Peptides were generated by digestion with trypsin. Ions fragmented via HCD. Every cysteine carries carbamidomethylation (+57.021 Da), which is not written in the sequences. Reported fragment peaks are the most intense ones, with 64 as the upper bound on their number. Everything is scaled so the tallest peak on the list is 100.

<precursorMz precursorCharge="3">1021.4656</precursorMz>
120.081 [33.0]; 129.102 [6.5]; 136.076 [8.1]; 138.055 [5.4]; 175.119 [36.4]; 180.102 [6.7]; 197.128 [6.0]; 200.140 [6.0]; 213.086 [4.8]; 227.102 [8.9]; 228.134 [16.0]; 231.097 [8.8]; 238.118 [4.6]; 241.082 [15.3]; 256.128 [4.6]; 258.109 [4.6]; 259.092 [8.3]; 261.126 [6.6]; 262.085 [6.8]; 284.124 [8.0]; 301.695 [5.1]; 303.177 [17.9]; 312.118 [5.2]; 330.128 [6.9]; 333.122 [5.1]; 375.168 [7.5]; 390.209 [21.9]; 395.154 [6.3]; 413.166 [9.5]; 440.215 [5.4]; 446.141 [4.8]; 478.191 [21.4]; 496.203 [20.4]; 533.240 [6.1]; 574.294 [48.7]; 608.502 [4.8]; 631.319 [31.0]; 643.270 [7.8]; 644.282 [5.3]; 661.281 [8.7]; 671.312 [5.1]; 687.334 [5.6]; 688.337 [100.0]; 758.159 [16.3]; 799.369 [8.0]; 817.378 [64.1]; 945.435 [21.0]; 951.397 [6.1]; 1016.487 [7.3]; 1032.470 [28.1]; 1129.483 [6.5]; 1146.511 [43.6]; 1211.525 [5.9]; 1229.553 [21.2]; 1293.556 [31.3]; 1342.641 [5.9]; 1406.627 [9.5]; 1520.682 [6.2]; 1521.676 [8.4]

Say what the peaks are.
120.081 -> immonium F, 175.119 -> y1, 200.140 -> internal LN-CO, 228.134 -> internal LN, 231.097 -> a2, 241.082 -> b2-H2O, 258.109 -> internal QE, 259.092 -> b2, 261.126 -> internal M[Oxidation]L, 262.085 -> internal M[Oxidation]N, 303.177 -> y2, 312.118 -> b3-H2O, 330.128 -> b3, 333.122 -> internal NAM[Oxidation], 375.168 -> internal NIM[Oxidation], 390.209 -> y3, 413.166 -> b4-H2O, 574.294 -> y5, 631.319 -> y6, 661.281 -> b6-H2O, 671.312 -> y7-NH3, 688.337 -> y7, 799.369 -> y8-H2O, 817.378 -> y8, 945.435 -> y9, 951.397 -> b9, 1032.470 -> y10, 1129.483 -> y11-NH3, 1146.511 -> y11, 1211.525 -> b11, 1229.553 -> y12-CH4SO, 1293.556 -> y12, 1342.641 -> y13-CH4SO, 1406.627 -> y13, 1520.682 -> y14, 1521.676 -> y14 M+1

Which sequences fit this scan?
EEATTFSNAM[Oxidation]LFALNIM[Oxidation]NSQEGGPSSQR (99%)

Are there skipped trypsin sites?
No site was missed.

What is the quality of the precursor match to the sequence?
The calculated m/z comes out at 1021.4658, for an error of -0.2 ppm.